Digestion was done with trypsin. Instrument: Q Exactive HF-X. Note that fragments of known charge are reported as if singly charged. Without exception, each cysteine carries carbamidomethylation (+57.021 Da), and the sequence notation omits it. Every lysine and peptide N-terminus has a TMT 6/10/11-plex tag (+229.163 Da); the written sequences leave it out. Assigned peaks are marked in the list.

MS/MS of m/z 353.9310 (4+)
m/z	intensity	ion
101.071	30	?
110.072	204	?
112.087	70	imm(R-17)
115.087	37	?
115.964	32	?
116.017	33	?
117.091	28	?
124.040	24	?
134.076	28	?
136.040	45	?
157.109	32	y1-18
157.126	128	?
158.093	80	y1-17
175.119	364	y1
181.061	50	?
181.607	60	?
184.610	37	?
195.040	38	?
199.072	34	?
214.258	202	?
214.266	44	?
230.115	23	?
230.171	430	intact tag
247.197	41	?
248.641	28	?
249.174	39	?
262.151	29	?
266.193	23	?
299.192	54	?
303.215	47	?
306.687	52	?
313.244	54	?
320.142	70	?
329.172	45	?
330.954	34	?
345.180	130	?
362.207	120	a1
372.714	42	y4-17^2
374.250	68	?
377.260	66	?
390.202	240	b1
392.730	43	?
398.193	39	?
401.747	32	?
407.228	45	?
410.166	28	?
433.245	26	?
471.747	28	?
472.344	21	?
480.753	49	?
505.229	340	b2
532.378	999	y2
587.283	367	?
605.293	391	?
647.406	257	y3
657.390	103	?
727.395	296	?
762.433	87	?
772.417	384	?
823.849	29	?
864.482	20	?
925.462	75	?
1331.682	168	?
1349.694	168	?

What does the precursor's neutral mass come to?
The expression (m/z − 1.00728) × 4 evaluates to 1411.695 Da.

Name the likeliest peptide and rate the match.
CDM(ox)NDKR
P(correct): 0.98
Alternatives: -

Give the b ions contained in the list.
b1 and b2.